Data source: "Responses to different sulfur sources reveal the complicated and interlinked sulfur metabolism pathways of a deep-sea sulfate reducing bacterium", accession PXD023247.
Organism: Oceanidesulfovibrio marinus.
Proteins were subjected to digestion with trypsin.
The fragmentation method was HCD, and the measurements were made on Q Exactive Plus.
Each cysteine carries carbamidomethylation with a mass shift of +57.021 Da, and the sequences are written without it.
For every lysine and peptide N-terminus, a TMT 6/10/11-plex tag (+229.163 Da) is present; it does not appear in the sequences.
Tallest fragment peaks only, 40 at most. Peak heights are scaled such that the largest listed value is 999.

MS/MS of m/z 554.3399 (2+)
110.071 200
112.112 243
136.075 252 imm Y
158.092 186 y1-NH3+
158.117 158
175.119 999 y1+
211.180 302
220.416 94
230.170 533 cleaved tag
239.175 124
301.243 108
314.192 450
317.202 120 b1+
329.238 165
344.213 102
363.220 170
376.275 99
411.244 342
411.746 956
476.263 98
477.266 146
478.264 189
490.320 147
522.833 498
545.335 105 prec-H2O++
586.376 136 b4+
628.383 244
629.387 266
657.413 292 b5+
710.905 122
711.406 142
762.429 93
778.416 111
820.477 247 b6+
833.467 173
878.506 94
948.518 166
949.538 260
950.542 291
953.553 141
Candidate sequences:
1. SVGLAYLR (99%)
Chemical formula: C48[13C]4H87N12[15N]O13 | Theoretical neutral mass: 1106.6651 Da | Mass error: +0.1 ppm | Intensity explained: 30% | Bonds covered: 5 of 7 | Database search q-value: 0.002 | Protein match: diguanylate cyclase (DQK91_20835, A0A6P1ZAX4) | Organism: Oceanidesulfovibrio marinus | Termini: one end was not made by the enzyme | Residues whose order the peaks leave open: V2-L4